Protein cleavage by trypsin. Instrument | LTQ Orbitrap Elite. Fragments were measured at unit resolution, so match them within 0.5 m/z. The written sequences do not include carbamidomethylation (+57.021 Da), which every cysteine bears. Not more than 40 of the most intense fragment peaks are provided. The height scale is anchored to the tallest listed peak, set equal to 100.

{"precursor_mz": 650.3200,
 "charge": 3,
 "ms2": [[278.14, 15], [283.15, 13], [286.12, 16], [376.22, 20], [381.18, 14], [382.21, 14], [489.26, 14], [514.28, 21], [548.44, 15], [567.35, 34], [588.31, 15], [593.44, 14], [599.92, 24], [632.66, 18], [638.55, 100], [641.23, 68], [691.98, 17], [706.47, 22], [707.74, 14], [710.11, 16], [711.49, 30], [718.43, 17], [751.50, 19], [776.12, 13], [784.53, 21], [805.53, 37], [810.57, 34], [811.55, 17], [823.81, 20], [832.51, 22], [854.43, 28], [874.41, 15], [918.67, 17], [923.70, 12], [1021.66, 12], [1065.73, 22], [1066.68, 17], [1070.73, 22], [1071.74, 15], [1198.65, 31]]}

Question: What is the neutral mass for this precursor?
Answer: 1947.938 Da, calculated as (m/z − 1.00728) × 3.

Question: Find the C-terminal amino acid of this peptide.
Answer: R = arginine.

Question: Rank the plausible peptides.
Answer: VWLDPNETNEIANANSR[Label:13C(6)] (99%)

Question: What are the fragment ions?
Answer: 286.12 b2; 376.22 y7 2+; 381.18 b3-H2O; 382.21 y3; 514.28 b4; 548.44 y10 2+; 567.35 y5; 593.44 b5-H2O; 599.92 b10 2+; 638.55 y6; 691.98 b12 2+; 718.43 y13 2+; 751.50 y7; 776.12 y14 2+; 784.53 b14 2+; 832.51 y15 2+ or b15-H2O 2+; 854.43 b7; 1198.65 b10